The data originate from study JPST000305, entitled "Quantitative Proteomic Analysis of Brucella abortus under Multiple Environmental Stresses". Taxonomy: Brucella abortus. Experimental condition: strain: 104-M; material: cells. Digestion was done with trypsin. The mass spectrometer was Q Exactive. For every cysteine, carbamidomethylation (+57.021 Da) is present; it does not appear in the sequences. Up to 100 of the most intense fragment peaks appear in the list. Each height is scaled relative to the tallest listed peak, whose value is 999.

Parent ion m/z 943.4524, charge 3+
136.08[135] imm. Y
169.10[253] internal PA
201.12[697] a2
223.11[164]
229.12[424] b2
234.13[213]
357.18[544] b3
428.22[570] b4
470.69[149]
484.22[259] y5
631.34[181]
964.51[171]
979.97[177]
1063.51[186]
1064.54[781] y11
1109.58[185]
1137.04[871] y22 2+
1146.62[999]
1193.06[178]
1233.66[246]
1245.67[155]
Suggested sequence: DLQAQPAFSEAAYKEDPEGAILHGAAE [0.60]